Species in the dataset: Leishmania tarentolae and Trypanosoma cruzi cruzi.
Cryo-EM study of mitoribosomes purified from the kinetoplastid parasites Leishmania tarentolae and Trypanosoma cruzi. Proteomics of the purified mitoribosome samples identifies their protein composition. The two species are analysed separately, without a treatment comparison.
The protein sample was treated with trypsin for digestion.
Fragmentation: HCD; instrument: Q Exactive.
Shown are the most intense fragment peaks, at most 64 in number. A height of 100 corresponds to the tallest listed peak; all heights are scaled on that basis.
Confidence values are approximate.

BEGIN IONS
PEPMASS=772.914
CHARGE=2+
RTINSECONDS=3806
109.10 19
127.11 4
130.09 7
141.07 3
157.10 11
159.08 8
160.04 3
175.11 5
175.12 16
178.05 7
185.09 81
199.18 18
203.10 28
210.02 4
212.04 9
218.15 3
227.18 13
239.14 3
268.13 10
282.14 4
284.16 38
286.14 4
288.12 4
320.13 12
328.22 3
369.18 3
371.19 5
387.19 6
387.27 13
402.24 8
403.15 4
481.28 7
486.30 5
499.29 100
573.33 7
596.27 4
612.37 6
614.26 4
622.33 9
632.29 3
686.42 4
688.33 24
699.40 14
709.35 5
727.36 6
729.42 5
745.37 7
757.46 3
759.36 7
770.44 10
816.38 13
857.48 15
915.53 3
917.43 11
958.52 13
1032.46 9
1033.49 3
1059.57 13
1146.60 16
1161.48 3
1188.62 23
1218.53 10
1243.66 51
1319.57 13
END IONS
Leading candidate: TTVPSTTSASLPPSAK
Assignment confidence: 0.99
Modified residues: none; Formula: C66H113N17O25; Share of listed intensity explained: 59%; Cleavages seen: 12 of 15; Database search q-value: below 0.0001; Protein: tRNA/rRNA methyltransferase SpoU type domain-containing protein (LtaPh_2418100, A0A640KIY7); Species: Leishmania tarentolae; Measured neutral mass: 1543.813 Da; Order not fixed by the main ion series: P13-S14, A15-K16
Peak labels: 499.29 -> y5, 185.09 -> b2-H2O, 1243.66 -> y13, 284.16 -> b3-H2O, 203.10 -> b2, 1146.60 -> y12, 857.48 -> y9, 699.40 -> y7, 1059.57 -> y11, 958.52 -> y10, 268.13 -> int(PST-H2O), 770.44 -> y8, 622.33 -> y13^2, 402.24 -> y4, 159.08 -> int(SA), 130.09 -> y1-NH3, 481.28 -> y5-H2O, 612.37 -> y6, 387.19 -> int(PSTT), 175.11 -> a2, 286.14 -> int(PST), 282.14 -> int(PPS), 218.15 -> y2, 141.07 -> int(SA-H2O)